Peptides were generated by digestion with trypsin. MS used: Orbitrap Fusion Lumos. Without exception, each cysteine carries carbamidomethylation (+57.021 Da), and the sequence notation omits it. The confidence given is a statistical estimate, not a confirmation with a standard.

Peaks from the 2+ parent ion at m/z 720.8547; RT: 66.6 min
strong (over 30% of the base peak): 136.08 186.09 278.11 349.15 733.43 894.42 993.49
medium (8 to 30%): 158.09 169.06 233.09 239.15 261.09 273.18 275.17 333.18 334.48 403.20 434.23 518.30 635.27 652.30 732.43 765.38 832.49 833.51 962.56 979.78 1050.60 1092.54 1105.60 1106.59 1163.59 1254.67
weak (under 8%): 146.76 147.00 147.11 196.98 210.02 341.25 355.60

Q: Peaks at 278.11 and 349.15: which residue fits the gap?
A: The gap equals 71.04 and corresponds to alanine (A), which has a residue mass of 71.04.

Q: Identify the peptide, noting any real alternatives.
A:
1. YNAVVEIW(+31.99)TDAK (90%)

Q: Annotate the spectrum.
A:
136.08 → imm Y
147.11 → y1
158.09 → int. NA-CO
186.09 → int. NA
261.09 → b2-NH3
278.11 → b2
333.18 → y3
349.15 → b3
434.23 → y4
635.27 → y5-NH3
652.30 → y5
765.38 → y6
894.42 → y7
993.49 → y8
1092.54 → y9
1163.59 → y10

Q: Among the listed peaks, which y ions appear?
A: y1, y3, y4, y5, y6, y7, y8, y9 and y10.

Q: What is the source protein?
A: DNA-directed RNA polymerase subunit beta' (rpoC, P0C1T4), residues 702 to 713 (not unique: other genes encoding it, 1).

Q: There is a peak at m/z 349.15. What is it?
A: That's b3 at m/z 349.15, in other words the first 3 residues (YNA), charge 1+.